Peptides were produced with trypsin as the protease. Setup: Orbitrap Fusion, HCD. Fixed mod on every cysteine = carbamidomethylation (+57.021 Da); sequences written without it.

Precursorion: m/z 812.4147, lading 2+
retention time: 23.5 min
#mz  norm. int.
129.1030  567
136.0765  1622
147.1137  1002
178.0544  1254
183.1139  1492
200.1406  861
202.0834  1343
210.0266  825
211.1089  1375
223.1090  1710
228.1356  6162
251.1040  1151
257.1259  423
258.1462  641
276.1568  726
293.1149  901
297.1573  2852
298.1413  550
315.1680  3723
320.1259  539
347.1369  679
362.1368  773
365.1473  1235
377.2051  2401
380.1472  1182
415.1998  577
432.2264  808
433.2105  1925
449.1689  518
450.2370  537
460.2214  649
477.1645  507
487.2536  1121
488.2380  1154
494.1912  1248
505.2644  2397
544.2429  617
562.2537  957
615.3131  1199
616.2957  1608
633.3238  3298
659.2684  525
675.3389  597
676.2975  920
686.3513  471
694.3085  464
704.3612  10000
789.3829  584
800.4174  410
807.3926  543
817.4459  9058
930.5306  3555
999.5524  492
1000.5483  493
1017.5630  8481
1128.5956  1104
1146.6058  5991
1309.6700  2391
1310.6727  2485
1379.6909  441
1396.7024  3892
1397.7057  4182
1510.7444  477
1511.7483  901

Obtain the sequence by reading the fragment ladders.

The uncharged mass of the precursor at m/z 812.4147 (2+) is 1622.815 Da.

y fragments, read from the C-terminus, starting with one water and one proton (19.018):
y1 147.1137: +128.0959 = K
y2 276.1568: +129.0431 = E
y3 377.2051: +101.0483 = T
y4 505.2644: +128.0593 = Q
y5 633.3238: +128.0594 = Q
y6 704.3612: +71.0374 = A
y7 817.4459: +113.0847 = L/I
y8 930.5306: +113.0847 = L/I
y9 1017.5630: +87.0324 = S
y10 1146.6058: +129.0428 = E
y11 1309.6700: +163.0642 = Y
y12 1396.7024: +87.0324 = S
y13 1510.7444: +114.0420 = N
From the last y ion up to MH+: 113.08 = L/I

b ions, from the N-terminus, starting at a proton (1.007):
b2 228.1356: +227.1283 = possibly A + R, or L/I + N, or Q + V (order not shown)
b3 315.1680: +87.0324 = S
b? 694.3085: +379.1405 = a gap, left open
b? 807.3926: +113.0841 = L/I

The matching peptide is INSYESLLAQQTEK; 1622.815 Da is its calculated mass. The ladders do not distinguish L from I.

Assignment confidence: 99%
Peak identities: y1-H2O at 129.10, immonium Y at 136.08, y1 at 147.11, a2 at 200.14, NS internal at 202.08, b2-NH3 at 211.11, SY-CO internal at 223.11, b2 at 228.14, SY internal at 251.10, QQ internal at 257.13, y2-H2O at 258.15, y2 at 276.16, YE internal at 293.11, b3-H2O at 297.16, b3-NH3 at 298.14, b3 at 315.17, NSY-H2O internal at 347.14, SYE-H2O internal at 362.14, NSY internal at 365.15, y3 at 377.21, SYE internal at 380.15, b4-H2O at 460.22, y4-H2O at 487.25, y4-NH3 at 488.24, NSYE internal at 494.19, y4 at 505.26, y5-H2O at 615.31, y5-NH3 at 616.30, y5 at 633.32, b6-H2O at 676.30, y6-H2O at 686.35, b6 at 694.31, y6 at 704.36, b7-H2O at 789.38, y7-NH3 at 800.42, b7 at 807.39, y7 at 817.45, y8 at 930.53, y9-H2O at 999.55, y9-H2O isotope at 1000.55, y9 at 1017.56, y10-H2O at 1128.60, y10 at 1146.61, y11 at 1309.67, y11 isotope at 1310.67, y12 at 1396.70, y12 isotope at 1397.71, y13 at 1510.74